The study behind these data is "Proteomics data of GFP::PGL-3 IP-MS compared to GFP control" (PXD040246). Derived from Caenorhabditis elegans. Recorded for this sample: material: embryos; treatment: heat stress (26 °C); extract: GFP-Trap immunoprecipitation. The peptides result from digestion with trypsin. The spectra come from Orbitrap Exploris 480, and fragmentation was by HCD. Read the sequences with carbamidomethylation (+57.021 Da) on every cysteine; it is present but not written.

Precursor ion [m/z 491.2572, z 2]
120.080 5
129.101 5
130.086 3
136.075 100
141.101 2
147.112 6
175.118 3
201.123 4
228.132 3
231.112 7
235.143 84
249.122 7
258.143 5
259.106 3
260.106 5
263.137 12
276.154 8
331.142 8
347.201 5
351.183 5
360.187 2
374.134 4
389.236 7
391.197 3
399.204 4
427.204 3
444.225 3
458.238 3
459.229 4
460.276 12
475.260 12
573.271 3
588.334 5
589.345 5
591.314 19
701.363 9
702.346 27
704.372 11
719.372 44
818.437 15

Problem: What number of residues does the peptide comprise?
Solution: The peptide is 8 residues long.

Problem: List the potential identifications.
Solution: YVQMALEK - 0.99

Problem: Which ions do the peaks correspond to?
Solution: 147.112 = y1, 276.154 = y2, 389.236 = y3, 460.276 = y4, 591.314 = y5, 719.372 = y6, 360.187 = y6++, 818.437 = y7, 263.137 = b2, 391.197 = b3, 129.101 = y1-H2O, 130.086 = y1-NH3, 258.143 = y2-H2O, 701.363 = y6-H2O, 702.346 = y6-NH3, 351.183 = y6-H2O++, 235.143 = a2, 228.132 = VQ internal, 260.106 = QM internal, 331.142 = QMA internal, 444.225 = QMAL internal, 136.075 = immonium Y

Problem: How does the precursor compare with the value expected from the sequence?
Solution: The error is -0.3 ppm, given a calculated m/z of 491.2573.

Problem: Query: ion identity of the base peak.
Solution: The peak at m/z 136.075 comes from immonium Y, that is, the immonium ion of tyrosine.